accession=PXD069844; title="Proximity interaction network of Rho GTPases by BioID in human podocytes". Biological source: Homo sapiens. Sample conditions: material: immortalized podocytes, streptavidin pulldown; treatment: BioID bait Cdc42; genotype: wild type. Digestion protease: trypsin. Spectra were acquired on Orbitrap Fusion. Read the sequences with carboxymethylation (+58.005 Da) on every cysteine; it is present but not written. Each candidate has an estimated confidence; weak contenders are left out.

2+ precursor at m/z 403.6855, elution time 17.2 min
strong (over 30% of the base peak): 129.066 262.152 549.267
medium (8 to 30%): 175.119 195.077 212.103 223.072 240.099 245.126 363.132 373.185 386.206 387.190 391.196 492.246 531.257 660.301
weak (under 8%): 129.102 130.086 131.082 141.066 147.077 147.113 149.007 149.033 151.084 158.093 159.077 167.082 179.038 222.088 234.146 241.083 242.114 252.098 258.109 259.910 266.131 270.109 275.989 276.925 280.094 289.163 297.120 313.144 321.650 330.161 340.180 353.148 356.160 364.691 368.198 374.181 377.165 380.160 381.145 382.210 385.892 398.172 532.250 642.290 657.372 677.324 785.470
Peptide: EQGTESR
Match confidence: very strong, 99%
Modified residues: none | Chemical formula: C30H51N11O15 | Theoretical neutral mass: 805.3566 Da | Cleavages seen: 6 of 6 | Organism: Homo sapiens | Measured neutral mass: 805.356 Da
Fragment assignments: 131.082: int(GT-CO), 141.066: int(GT-H2O), 158.093: y1-NH3, 159.077: int(GT), 175.119: y1, 240.099: b2-H2O, 241.083: b2-NH3, 245.126: y2-NH3, 258.109: b2, 262.152: y2, 266.131: y5-H2O 2+, 297.120: b3-H2O, 330.161: y6-H2O 2+, 373.185: y3-H2O, 391.196: y3, 398.172: b4-H2O, 492.246: y4, 531.257: y5-H2O, 549.267: y5, 660.301: y6-NH3, 677.324: y6